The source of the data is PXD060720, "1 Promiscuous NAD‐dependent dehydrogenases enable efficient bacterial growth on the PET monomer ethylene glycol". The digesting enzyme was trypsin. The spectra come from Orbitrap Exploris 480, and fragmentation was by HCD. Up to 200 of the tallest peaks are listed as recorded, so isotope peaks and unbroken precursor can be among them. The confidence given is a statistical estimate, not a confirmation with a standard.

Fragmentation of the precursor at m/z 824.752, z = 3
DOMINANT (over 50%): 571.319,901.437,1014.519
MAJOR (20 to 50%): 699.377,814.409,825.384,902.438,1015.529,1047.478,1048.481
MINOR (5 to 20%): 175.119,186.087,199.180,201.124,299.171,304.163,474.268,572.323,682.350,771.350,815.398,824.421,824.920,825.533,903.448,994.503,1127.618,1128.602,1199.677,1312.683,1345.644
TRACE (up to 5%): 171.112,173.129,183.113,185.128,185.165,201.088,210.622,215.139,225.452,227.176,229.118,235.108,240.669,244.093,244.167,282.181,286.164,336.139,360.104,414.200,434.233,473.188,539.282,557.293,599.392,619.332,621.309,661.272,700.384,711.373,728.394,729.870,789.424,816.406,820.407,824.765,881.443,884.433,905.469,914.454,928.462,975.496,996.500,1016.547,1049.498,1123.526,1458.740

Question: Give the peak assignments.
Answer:
- 171.112: internal-IG
- 173.129: a2
- 175.119: y1
- 183.113: b2-H2O
- 186.087: internal-GQ
- 199.180: internal-LI-CO
- 201.124: b2
- 227.176: internal-LI
- 229.118: internal-LD
- 244.093: internal-DQ
- 282.181: b3-H2O
- 286.164: y5²⁺
- 299.171: internal-IGQ
- 304.163: y2
- 360.104: internal-DED
- 414.200: internal-DIGQ
- 473.188: internal-LDED
- 474.268: y4
- 557.293: b6-H2O
- 571.319: y5
- 572.323: y5 isotope
- 619.332: y11-H2O²⁺
- 682.350: y6-NH3
- 699.377: y6
- 700.384: y6 isotope
- 814.409: y7
- 884.433: y16-NH3²⁺
- 901.437: y8
- 902.438: y8 isotope
- 903.448: y8 2nd isotope
- 914.454: b9-H2O
- 996.500: y9-H2O
- 1014.519: y9
- 1015.529: y9 isotope
- 1047.478: b10
- 1048.481: b10 isotope
- 1127.618: y10
- 1312.683: y12
- 1345.644: b13
- 1458.740: b14

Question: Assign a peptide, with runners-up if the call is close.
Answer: LSVSTSLDEDIGQLISDQPGLER (high, 99%)

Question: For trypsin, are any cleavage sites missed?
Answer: No missed cleavages.

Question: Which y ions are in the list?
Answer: y1, y2, y4, y5, y6, y7, y8, y9, y10 and y12.

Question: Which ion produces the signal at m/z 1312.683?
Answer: The ion y12 accounts for m/z 1312.683: the last 12 residues (GQLISDQPGLER), charge 1+.

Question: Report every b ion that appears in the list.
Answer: b2, b10, b13 and b14.